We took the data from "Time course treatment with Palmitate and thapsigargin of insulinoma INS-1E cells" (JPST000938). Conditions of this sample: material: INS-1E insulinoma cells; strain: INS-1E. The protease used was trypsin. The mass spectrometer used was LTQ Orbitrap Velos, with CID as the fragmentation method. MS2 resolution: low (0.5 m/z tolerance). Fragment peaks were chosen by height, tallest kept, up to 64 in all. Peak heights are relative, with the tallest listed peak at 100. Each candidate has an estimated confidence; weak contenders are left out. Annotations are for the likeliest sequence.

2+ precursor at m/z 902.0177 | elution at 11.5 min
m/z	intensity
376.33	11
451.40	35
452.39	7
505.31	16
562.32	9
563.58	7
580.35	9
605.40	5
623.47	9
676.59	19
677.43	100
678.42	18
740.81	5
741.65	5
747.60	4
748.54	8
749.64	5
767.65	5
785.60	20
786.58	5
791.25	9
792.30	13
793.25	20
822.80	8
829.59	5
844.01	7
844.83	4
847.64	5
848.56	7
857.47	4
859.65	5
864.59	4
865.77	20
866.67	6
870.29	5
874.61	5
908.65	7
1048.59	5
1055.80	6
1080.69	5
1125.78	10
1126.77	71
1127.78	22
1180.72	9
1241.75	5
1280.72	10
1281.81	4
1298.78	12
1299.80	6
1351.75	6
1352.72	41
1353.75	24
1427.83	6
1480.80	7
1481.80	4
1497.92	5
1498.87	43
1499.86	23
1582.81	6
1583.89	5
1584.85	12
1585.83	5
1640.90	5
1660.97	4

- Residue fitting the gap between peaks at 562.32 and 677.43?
  The separation is 115.11, consistent with aspartate (D) at residue mass 115.03.

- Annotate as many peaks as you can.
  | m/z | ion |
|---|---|
| 451.40 | y1 |
| 623.47 | y3 |
| 1055.80 | y4 |
| 1126.77 | y5 |
| 1241.75 | y6 |
| 1298.78 | y7 |
| 1427.83 | y8 |
| 376.33 | b1 |
| 505.31 | b2 |
| 562.32 | b3 |
| 677.43 | b4 |
| 748.54 | b5 |
| 1180.72 | b6 |
| 1352.72 | b8 |
| 605.40 | y3-H2O |
| 1280.72 | y7-H2O |
| 452.39 | y1 isotope |
| 678.42 | b4 isotope |
| 749.64 | b5 isotope |
| 1127.78 | y5 isotope |
| 1299.80 | y7 isotope |
| 1353.75 | b8 isotope |

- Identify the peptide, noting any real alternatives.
  1. (+304.21)-AEGDAK(+304.21)GDK(+304.21), secure

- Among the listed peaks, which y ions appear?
  y1, y3, y4, y5, y6, y7 and y8.

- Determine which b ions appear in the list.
  b1, b2, b3, b4, b5, b6 and b8.